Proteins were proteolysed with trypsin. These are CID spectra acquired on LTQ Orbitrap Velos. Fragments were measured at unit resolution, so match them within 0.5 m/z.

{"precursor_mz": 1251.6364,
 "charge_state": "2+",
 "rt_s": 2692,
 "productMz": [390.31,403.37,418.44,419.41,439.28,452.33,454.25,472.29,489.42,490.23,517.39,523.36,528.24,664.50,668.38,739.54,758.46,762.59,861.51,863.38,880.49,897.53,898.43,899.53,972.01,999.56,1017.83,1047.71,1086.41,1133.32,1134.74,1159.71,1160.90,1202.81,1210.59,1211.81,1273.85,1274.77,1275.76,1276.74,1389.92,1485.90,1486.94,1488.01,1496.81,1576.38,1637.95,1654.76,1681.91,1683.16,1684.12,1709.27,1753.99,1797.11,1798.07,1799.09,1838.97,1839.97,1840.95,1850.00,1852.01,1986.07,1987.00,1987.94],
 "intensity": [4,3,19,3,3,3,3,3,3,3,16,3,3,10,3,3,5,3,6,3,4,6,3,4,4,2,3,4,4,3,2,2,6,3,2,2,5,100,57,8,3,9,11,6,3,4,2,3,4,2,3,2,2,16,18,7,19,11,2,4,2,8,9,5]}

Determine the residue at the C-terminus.
E, that is, glutamate.

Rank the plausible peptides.
1. [iTRAQ8plex]-LVFPERIDPNPVDSESAPSE (prob. 0.99)

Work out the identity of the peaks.
390.31 a1, 403.37 y4, 418.44 b1, 419.41 b1 M+1, 472.29 y5-18, 489.42 a2, 517.39 b2, 664.50 b3, 999.56 y10-18, 1159.71 b7, 1210.59 y12-18, 1274.77 b8, 1275.76 b8 M+1, 1485.90 b10, 1681.91 b12, 1797.11 b13, 1798.07 b13 M+1, 1838.97 y17, 1839.97 y17 M+1, 1986.07 y18, 1987.00 y18 M+1

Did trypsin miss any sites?
It contains 1, located after R6.

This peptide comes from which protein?
TIP41-like protein (Tiprl, A2VCX1, Rattus norvegicus), residues 252 to 271; it is shared, with other genes numbering 1.

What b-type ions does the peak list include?
b1, b2, b3, b7, b8, b10, b12 and b13.

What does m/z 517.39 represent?
m/z 517.39, ion b2, the first 2 residues (LV), charge 1+.